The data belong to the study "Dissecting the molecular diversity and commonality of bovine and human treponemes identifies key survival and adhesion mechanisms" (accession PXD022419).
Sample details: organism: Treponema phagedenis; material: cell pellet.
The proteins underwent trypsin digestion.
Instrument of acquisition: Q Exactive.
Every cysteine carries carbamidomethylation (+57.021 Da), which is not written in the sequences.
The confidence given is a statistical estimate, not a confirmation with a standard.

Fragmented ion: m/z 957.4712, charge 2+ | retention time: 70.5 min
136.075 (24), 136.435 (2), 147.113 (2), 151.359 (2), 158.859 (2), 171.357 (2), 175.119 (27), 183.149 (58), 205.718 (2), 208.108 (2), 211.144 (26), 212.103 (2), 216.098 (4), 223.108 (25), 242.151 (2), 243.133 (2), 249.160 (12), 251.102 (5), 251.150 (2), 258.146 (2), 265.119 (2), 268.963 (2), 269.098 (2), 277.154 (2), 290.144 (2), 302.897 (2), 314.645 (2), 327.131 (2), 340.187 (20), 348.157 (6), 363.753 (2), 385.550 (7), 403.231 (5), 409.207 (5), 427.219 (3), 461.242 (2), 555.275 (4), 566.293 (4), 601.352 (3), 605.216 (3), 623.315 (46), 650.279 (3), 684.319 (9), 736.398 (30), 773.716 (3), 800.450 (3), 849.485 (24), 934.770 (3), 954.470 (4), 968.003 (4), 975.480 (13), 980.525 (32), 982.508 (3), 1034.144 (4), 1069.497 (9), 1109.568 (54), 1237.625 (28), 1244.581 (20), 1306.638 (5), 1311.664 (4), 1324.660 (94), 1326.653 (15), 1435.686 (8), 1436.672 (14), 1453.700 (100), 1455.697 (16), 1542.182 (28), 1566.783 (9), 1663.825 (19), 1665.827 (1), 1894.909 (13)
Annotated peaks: y1 = 175.119, y2 = 290.144, y3 = 403.231, y4 = 566.293, y5 = 623.315, y6 = 736.398, y7 = 849.485, y8 = 980.525, y9 = 1109.568, y10 = 1237.625, y11 = 1324.660, y12 = 1453.700, y13 = 1566.783, y14 = 1663.825, b2 = 251.102, b3 = 348.157, b4 = 461.242, y11-H2O = 1306.638, y12-H2O = 1435.686, y12-NH3 = 1436.672, a2 = 223.108, internal-PI-CO = 183.149, internal-PI = 211.144, internal-SQ = 216.098, internal-IE = 243.133, internal-YL-CO = 249.160, internal-YL = 277.154, internal-PIE = 340.187, internal-PIES = 427.219, internal-PIESQ = 555.275, internal-PIESQE = 684.319, Imm-Y = 136.075
ID: SYPIESQEMLLGYLDR, 99%
Theoretical neutral mass: 1912.9241 Da
Mass error: +2.0 ppm
Bonds covered: 14 of 15
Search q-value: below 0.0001
Neutral mass: 1912.928 Da
Order taken from the database: S1-Y2